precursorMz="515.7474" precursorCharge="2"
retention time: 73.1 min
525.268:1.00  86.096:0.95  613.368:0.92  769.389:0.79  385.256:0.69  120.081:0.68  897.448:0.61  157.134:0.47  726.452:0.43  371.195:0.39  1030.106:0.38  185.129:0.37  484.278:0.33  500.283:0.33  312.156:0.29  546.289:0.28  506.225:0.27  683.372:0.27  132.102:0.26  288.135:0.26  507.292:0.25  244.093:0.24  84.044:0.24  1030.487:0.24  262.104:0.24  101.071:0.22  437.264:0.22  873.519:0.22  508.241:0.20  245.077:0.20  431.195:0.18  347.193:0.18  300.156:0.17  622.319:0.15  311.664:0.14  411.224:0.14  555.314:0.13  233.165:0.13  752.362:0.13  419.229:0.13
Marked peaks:
| m/z | ion |
|---|---|
| 84.044 | immonium Q-NH3 |
| 101.071 | immonium Q |
| 120.081 | immonium F |
| 244.093 | y2-H2O |
| 245.077 | y2-NH3 |
| 262.104 | y2 |
| 312.156 | b3 |
| 411.224 | b4 |
| 506.225 | y4 |
| 508.241 | b5-NH3 |
| 525.268 | b5 |
| 622.319 | b6 |
| 752.362 | b7-NH3 |
| 769.389 | b7 |
| 897.448 | b8 |
| 1030.487 | parent |
Top candidate: PVDVNPFQD, probability 99%
Intensity explained: 41%
Backbone bonds with an ion: 6 of 8
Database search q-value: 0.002
Organism: Homo sapiens
Neutral mass: 1029.480 Da
Residues the ladder does not order: P1-D3

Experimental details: The sample originates from Homo sapiens. Sample details: run type: fraction series; strain: SK-N-MC expressing HLA-A*02:01; material: cells; health: Ewing sarcoma; treatment: untreated; extract: HLA class I peptides (bb7.2 immunoprecipitation); fraction: 9. No protease was added before measurement. MS instrument: Orbitrap Fusion.